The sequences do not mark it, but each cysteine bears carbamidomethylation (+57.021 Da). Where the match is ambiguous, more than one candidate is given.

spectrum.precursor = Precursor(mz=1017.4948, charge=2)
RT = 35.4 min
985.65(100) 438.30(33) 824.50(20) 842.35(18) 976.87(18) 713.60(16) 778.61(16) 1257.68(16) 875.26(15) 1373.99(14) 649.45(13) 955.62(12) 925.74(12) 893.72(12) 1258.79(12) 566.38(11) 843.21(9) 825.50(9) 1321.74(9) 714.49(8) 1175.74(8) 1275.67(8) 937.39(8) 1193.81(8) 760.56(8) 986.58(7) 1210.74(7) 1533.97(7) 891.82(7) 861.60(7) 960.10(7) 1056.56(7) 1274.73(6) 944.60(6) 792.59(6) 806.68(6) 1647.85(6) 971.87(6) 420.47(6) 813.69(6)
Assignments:
438.30 → y(4)
566.38 → y(5)
713.60 → y(6)
842.35 → y(7)
955.62 → y(8)
1056.56 → y(9)
1274.73 → y(10)
1373.99 → y(11)
1533.97 → y(12)
1647.85 → y(13)
875.26 → y(14)++
925.74 → y(15)++
760.56 → b(7)
1321.74 → b(11)
944.60 → b(16)++
420.47 → y(4)-H2O
1257.68 → y(10)-NH3
1175.74 → b(10)-NH3
824.50 → y(7)-H2O or y(13)++
714.49 → y(6) M+1
843.21 → y(7) M+1
1258.79 → y(10)-NH3 M+1
Rank 1: ALTTNCVW[Dioxidation]TIEM[Oxidation]KPGHK (medium, 80%); else ALTTNCVW[Dioxidation]TIEMKP[Oxidation]GHK (very low, 5%)
Localization is not certain.
Measured neutral mass: 2032.975 Da

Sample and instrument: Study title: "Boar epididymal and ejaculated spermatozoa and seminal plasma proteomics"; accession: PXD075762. The sample was taken from Sus scrofa domesticus. The study characterises the proteomes of boar epididymal spermatozoa, ejaculated spermatozoa and seminal plasma to identify seminal plasma proteins bound to ejaculated sperm. Pooled samples from several boars were separated by SDS-PAGE into 20 gel bands each, and each band was analysed by nanoLC-MS/MS, in technical triplicate for the sperm samples. Conditions of this sample: strain: Pietrain; material: ejaculated spermatozoa; health: mature fertile; fraction: gel band 17; extract: SDS extraction, SDS-PAGE in-gel tryptic digest. Proteins were subjected to digestion with trypsin. Instrument = LTQ Orbitrap Velos; fragmentation = CID. The fragment scans are low resolution (about ±0.5 m/z).